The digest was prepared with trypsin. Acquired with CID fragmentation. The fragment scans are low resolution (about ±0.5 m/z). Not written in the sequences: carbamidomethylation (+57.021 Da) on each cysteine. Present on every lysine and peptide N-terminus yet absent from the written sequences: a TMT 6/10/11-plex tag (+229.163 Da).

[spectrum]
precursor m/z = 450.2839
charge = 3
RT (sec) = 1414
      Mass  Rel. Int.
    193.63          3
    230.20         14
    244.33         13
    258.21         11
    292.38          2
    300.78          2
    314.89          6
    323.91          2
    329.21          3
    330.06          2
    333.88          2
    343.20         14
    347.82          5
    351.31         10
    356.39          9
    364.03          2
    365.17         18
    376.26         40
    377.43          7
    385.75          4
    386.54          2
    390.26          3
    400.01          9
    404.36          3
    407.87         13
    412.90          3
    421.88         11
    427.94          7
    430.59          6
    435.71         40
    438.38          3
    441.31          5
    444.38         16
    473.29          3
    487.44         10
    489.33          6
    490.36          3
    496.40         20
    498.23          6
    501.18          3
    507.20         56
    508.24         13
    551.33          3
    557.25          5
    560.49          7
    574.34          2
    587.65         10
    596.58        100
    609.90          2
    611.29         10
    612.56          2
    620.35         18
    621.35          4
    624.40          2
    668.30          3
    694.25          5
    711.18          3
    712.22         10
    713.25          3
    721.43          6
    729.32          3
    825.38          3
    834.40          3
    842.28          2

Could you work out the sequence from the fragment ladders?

For precursor m/z 450.2839 and charge 3+: neutral mass 1347.830 Da.

Series: y; read from: C-terminus; start: water plus a proton (19.018):
y1 376.26: +357.24 = K(+229.16)
y2 507.20: +130.94 = M
y3 620.35: +113.15 = L/I
y4 721.43: +101.08 = T
y5 834.40: +112.97 = L/I
Difference between MH+ and the last y ion: 514.44 = perhaps E + R, or V + W, after taking off the terminal +229.16 (order unknown)

What the steps support is [514.44]LTLMK; they leave the rest open. L = Leu or Ile.

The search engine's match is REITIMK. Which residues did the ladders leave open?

514.44 = [+229.1629]-RE (calculated 514.307)
Peptide mass: 1347.831 Da (calculated).

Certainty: 99%
Peaks accounted for: b2++ at 258.21 | b4-H2O++ at 356.39 | b4++ at 365.17 | y1+ at 376.26 | y1+ iso1 at 377.43 | b5++ at 421.88 | precursor-H2O+++ at 444.38 | b6++ at 487.44 | y2+ at 507.20 | y2+ iso1 at 508.24 | b3-NH3+ at 611.29 | y3+ at 620.35 | y3+ iso1 at 621.35 | y4+ at 721.43 | b4+ at 729.32 | y5+ at 834.40